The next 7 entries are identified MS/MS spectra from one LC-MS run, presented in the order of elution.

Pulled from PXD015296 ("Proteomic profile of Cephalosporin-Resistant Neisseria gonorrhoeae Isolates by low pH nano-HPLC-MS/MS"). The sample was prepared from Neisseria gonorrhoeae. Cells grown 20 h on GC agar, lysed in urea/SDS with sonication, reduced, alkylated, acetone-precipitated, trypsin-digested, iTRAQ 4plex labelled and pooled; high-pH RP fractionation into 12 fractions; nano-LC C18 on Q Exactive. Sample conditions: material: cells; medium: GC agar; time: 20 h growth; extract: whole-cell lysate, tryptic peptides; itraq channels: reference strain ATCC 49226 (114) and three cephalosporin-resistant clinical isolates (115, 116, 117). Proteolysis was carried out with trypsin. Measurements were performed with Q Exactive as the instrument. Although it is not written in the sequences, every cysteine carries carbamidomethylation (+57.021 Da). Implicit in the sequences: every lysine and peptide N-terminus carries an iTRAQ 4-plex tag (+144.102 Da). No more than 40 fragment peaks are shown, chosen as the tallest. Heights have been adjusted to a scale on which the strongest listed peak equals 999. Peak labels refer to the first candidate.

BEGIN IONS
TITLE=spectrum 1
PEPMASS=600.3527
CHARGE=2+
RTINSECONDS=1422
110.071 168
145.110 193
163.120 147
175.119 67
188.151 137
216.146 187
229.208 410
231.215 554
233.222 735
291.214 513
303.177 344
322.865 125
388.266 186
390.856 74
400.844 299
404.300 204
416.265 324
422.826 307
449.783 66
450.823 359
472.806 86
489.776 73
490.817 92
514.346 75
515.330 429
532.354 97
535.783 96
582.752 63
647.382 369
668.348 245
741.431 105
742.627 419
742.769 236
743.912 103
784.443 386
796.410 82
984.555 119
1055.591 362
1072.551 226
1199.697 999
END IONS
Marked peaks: 291.214 y1+, 404.300 y2+, 532.354 y3+, 647.382 y4+, 784.443 y5+, 984.555 y7+, 216.146 b1+, 303.177 b2+, 416.265 b3+, 668.348 b5+, 796.410 b6+, 514.346 y3-H2O+, 515.330 y3-NH3+, 188.151 a1+, 388.266 a3+, 1199.697 parent+, 110.071 imm. H, 145.110 intact tag
Proposed peptide: ASIHDQIK - 99%
Elemental formula: C47[13C]6H90N14[15N]2O15
Share of listed intensity explained: 50%
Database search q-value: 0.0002
Neutral mass: 1198.691 Da

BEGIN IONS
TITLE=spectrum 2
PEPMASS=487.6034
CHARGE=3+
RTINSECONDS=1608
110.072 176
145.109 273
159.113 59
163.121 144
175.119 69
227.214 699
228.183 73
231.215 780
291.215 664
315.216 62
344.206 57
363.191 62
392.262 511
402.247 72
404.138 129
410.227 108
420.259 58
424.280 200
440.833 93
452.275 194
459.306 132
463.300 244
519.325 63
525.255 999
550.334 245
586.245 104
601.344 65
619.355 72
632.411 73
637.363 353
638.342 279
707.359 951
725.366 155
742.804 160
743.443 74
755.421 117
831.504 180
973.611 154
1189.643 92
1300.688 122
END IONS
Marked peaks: 291.215 y1+, 392.262 y2+, 463.300 y3+, 550.334 y4+, 637.363 y5+, 410.227 b3+, 525.255 b4+, 638.342 b5+, 725.366 b6+, 363.191 b6++, 619.355 y5-H2O+, 707.359 b6-H2O+, 110.072 imm. H, 145.109 intact tag
Proposed peptide: HGADISVSSATK - 99%
Elemental formula: C56[13C]6H105N17[15N]2O21
Share of listed intensity explained: 56%
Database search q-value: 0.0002
Neutral mass: 1459.788 Da

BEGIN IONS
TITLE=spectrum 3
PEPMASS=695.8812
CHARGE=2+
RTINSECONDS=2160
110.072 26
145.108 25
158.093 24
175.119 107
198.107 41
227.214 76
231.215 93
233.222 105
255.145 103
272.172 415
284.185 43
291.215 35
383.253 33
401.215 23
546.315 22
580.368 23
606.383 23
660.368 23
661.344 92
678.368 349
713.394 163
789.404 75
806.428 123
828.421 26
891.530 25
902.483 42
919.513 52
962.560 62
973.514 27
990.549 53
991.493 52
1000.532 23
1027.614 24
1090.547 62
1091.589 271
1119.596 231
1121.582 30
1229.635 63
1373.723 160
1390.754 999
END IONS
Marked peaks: 175.119 y1+, 272.172 y2+, 401.215 y3+, 713.394 y6+, 828.421 y7+, 991.493 y8+, 1090.547 y9+, 678.368 b4+, 806.428 b5+, 919.513 b6+, 990.549 b7+, 1119.596 b8+, 158.093 y1-NH3+, 255.145 y2-NH3+, 383.253 b2-NH3+, 546.315 b3-NH3+, 661.344 b4-NH3+, 789.404 b5-NH3+, 902.483 b6-NH3+, 973.514 b7-NH3+, 962.560 a7+, 1091.589 a8+, 1390.754 parent+, 145.108 intact tag
Proposed peptide: RVYDQLAEPR - 99%
Elemental formula: C58[13C]3H99N18[15N]O18
Share of listed intensity explained: 81%
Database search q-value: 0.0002
Neutral mass: 1389.748 Da

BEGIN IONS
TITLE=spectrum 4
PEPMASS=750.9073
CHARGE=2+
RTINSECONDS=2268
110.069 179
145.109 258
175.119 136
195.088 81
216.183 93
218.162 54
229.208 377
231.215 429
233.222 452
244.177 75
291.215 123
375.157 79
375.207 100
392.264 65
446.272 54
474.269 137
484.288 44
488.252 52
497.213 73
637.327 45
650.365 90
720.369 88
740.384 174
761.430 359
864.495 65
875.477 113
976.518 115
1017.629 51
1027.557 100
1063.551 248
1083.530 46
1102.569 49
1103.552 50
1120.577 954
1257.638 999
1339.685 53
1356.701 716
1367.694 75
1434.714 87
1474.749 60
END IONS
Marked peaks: 175.119 y1+, 761.430 y6+, 875.477 y7+, 976.518 y8+, 1063.551 y9+, 1120.577 y10+, 1257.638 y11+, 244.177 b1+, 740.384 b6+, 484.288 y4-NH3+, 1102.569 y10-H2O+, 1103.552 y10-NH3+, 216.183 a1+, 195.088 internal HG, 488.252 internal PYNI, 110.069 imm. H, 145.109 intact tag
Proposed peptide: VHGSTNPYNIVR - 99%
Elemental formula: C63[13C]3H105N20[15N]O19
Share of listed intensity explained: 54%
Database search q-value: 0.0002
Neutral mass: 1499.800 Da

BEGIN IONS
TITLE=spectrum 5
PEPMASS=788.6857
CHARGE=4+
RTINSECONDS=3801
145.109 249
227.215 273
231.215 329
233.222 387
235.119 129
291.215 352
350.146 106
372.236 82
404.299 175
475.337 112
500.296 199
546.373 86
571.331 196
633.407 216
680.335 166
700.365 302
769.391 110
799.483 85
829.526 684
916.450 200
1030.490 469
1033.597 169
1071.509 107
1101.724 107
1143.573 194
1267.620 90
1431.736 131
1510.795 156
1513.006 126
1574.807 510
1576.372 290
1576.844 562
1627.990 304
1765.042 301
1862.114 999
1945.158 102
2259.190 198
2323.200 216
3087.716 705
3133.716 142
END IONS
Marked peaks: 291.215 y1+, 404.299 y2+, 475.337 y3+, 546.373 y4+, 633.407 y5+, 829.526 y7+, 1101.724 y8+, 1627.990 y13+, 1765.042 y14+, 1862.114 y15+, 372.236 b2+, 500.296 b3+, 571.331 b4+, 916.450 b7+, 1030.490 b8+, 1143.573 b9+, 2323.200 b18+, 1945.158 y16-CH4SO+, 769.391 b6-H2O+, 2259.190 b18-CH4SO+, 235.119 internal PH, 350.146 internal PHD, 145.109 intact tag
Proposed peptide: LNQAESENLM[+15.9949]PHDLINAKPVSAAIK - 99%
Elemental formula: C129[13C]9H231N36[15N]3O42S
Share of listed intensity explained: 56%
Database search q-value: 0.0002
Neutral mass: 3150.714 Da

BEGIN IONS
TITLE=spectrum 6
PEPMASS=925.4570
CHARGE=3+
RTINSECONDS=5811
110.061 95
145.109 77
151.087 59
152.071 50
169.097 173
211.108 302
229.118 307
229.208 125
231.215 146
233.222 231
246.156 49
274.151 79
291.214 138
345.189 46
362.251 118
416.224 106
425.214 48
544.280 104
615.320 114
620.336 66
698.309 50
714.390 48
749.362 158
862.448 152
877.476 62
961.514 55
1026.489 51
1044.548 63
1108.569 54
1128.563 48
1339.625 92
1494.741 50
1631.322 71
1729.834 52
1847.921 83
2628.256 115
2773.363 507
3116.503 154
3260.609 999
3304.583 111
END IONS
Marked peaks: 425.214 y3+, 698.309 y6+, 1026.489 y9+, 1339.625 y13+, 274.151 b1+, 749.362 b6+, 862.448 b7+, 961.514 b8+, 1044.548 b9-H2O+, 246.156 a1+, 145.109 intact tag
Proposed peptide: EM[+15.9949]GTGLLVTELMGQGANTITGDYSR - 90%
Elemental formula: C113[13C]3H192N31[15N]O42S2
Share of listed intensity explained: 16%
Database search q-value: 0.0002
Neutral mass: 2773.349 Da

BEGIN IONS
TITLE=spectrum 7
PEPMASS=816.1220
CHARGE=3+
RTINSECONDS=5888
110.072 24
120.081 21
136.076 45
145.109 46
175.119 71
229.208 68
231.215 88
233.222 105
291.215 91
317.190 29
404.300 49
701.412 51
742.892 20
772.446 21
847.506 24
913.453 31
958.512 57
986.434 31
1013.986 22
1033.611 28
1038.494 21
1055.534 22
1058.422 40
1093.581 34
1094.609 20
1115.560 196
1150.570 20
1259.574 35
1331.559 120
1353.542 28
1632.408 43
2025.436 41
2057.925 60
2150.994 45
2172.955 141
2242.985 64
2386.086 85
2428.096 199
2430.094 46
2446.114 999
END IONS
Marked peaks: 291.215 y1+, 404.300 y2+, 847.506 y6+, 1033.611 y8+, 701.412 b5+, 772.446 b6+, 958.512 b8+, 1093.581 y19-NH3++, 145.109 intact tag
Proposed peptide: VVTWAAEGLENVSVSQVELK - 90%
Elemental formula: C104[13C]6H180N26[15N]2O34
Share of listed intensity explained: 13%
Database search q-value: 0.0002
Neutral mass: 2445.344 Da